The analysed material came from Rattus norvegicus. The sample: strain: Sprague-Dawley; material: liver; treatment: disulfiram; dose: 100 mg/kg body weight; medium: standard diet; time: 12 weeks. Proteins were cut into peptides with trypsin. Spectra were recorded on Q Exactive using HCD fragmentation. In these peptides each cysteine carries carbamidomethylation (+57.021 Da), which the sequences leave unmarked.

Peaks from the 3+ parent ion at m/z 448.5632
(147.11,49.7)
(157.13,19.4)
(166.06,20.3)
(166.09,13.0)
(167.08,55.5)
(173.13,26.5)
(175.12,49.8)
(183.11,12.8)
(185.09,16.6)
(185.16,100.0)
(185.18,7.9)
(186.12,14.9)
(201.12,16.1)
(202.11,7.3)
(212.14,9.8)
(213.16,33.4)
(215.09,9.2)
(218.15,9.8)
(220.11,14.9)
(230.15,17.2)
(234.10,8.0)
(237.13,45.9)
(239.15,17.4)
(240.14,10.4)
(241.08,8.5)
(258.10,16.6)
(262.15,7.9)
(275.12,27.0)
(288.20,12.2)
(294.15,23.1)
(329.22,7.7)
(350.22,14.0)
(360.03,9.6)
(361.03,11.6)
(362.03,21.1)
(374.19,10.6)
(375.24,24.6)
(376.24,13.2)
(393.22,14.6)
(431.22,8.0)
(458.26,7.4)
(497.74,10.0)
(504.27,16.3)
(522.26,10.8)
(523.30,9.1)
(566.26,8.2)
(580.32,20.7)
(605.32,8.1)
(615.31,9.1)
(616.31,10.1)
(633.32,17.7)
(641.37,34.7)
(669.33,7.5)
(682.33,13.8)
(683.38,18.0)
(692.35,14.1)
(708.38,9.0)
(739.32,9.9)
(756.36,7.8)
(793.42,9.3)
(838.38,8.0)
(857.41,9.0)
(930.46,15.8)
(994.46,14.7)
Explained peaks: 147.11 y_1 | 294.15 y_2 | 393.22 y_3 | 522.26 y_4 | 669.33 y_5 | 756.36 y_6 | 857.41 y_7 | 994.46 y_8 | 497.74 y_8^2+ | 566.26 y_9^2+ | 213.16 b_2 | 350.22 b_3 | 230.15 y_2-CH4SO | 329.22 y_3-CH4SO | 458.26 y_4-CH4SO | 930.46 y_8-CH4SO | 185.16 a_2 | 374.19 VHH internal
Sequence: IVHHTSFEVM[Oxidation]K [0.99]
Modified residues: oxidation on M10; Monoisotopic mass: 1342.6704 Da; Mass error: -1.9 ppm; Cleavages seen: 9 of 10; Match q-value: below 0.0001; Source protein: Sulfotransferase 1B1 (Sult1b1, P52847); Species: Rattus norvegicus